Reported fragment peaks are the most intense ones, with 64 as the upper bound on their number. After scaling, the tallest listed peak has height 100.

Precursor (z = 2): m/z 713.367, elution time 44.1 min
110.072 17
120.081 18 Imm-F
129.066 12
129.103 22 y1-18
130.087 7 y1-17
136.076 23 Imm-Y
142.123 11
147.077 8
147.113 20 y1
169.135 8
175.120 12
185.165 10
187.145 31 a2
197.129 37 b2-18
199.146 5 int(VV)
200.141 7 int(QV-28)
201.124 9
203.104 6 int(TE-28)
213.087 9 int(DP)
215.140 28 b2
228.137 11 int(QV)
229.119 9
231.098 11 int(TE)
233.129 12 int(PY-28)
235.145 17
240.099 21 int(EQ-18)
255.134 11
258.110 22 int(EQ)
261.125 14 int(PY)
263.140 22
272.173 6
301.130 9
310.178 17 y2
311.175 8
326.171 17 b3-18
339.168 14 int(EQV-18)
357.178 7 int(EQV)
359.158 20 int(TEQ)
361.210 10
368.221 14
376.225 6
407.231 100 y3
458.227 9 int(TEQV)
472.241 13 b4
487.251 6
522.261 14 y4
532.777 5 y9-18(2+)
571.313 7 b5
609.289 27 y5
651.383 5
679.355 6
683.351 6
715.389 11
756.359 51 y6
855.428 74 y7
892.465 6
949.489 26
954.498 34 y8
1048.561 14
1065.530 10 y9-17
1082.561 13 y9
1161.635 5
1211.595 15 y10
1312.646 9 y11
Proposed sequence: LTEQVVFSDPYK
Conf.: 0.99
Mods: none | Molecular formula: C66H100N14O21 | Monoisotopic mass: 1424.7187 Da | Share of listed intensity explained: 73% | Cleavages seen: 11 of 11 | Order not shown by the fragments: none
Probable second peptide in the scan: YVIVGGGVAAGYAAR (2+), giving 175.12 y1, 263.14 b2, 376.23 b3, 679.36 y7, 892.47 y10, 949.49 y11, 1048.56 y12, 1161.64 y13

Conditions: The proteins had been digested by trypsin. Fragmentation | HCD.